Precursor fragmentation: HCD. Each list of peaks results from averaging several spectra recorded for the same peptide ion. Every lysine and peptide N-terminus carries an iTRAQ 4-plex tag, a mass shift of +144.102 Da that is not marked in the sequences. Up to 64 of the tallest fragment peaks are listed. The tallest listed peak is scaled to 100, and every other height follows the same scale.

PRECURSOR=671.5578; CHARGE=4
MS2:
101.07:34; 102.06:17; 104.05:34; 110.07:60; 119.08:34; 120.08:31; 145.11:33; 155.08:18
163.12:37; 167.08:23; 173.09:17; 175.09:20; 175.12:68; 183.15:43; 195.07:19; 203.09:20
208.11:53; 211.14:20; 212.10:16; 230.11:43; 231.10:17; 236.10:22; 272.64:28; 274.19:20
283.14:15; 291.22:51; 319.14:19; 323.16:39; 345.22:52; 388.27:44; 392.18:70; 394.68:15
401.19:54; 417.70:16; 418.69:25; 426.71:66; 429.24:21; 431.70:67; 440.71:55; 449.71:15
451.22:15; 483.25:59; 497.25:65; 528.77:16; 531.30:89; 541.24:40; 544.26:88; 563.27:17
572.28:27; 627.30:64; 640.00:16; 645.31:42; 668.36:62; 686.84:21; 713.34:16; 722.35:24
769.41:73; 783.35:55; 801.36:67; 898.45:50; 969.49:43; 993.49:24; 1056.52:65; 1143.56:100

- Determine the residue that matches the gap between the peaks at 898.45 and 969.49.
  Delta = 71.04; match: alanine (A) (residue mass 71.04).

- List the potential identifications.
  FHDTSS(+79.97)PLMATQSSAETHWAVR
Posterior probability: 85%
Other candidates: FHDTS(+79.97)SPLMATQSSAETHWAVR, probability 15%

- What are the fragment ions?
  imm. Q (101.07), imm. E (102.06), imm. M (104.05), imm. H (110.07), imm. F (120.08), tag ion (145.11), AT-H2O internal (155.08), AT internal (173.09), MA-CO internal (175.09), y1 (175.12), PL-CO internal (183.15), MA internal (203.09), PL internal (211.14), TQ-H2O internal (212.10), TQ internal (230.11), ET internal (231.10), b3++ (272.64), y2 (274.19), b4++ (323.16), y3 (345.22), b6-H3PO4++ (401.19), b2 (429.24), b7-H3PO4++ (449.71), y9++ (528.77), y4 (531.30), b3 (544.26), y10++ (572.28), b4-H2O (627.30), b4 (645.31), y5 (668.36), y12++ (686.84), y13-H2O++ (713.34), y13++ (722.35), y6 (769.41), b6-H3PO4 (801.36), y7 (898.45), y8 (969.49), y9 (1056.52), y10 (1143.56)

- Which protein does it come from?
  Epidermal growth factor receptor substrate 15-like 1 (Eps15l1, Q60902), residues 103 to 124.